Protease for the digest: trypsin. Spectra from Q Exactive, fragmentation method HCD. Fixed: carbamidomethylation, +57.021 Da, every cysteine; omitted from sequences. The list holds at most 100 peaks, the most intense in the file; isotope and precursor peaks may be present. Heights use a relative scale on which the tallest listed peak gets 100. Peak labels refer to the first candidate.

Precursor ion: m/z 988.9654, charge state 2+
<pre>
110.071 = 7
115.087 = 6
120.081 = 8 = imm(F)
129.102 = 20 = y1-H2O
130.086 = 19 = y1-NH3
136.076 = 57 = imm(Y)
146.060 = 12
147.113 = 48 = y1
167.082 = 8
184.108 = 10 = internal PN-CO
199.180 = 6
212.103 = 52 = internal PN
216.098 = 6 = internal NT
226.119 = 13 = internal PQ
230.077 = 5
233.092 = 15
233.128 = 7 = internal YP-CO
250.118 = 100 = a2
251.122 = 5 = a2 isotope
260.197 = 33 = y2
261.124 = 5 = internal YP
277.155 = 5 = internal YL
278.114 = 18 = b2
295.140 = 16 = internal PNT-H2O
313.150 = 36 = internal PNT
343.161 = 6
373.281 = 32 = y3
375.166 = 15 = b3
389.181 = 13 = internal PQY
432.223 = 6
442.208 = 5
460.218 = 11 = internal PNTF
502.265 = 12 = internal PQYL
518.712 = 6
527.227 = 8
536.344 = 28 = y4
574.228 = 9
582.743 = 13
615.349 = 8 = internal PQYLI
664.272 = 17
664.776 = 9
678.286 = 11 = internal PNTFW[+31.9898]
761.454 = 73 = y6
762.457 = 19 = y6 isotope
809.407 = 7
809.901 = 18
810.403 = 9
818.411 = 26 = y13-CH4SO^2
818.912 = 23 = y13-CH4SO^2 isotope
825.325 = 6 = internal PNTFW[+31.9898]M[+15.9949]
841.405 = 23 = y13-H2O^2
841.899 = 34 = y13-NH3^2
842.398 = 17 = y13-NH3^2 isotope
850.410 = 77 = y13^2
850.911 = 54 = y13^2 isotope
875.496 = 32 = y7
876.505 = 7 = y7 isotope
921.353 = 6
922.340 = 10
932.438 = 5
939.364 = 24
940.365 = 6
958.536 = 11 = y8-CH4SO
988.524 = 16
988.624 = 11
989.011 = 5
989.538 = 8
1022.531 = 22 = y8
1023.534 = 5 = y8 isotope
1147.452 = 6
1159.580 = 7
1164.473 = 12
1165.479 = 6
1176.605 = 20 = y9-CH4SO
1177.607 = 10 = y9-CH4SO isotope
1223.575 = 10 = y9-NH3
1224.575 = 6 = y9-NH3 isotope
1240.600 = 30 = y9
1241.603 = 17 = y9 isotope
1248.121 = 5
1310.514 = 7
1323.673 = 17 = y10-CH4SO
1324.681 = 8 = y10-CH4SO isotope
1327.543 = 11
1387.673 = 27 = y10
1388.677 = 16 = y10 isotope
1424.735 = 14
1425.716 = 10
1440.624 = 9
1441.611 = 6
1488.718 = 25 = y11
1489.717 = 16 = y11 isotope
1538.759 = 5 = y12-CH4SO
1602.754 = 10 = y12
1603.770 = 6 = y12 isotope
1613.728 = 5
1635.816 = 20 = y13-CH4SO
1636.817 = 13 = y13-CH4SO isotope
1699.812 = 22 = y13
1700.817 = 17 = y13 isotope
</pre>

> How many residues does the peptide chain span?
Peptide length = 15 residues.

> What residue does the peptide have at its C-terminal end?
Lysine, K.

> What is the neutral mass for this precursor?
That works out to 1975.916 Da: (m/z − 1.00728) × 2.

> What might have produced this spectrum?
NYPNTFW[+31.9898]M[+15.9949]NPQYLIK 90%

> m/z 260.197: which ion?
m/z 260.197 corresponds to y2, i.e. the last 2 residues (IK), charge 1+.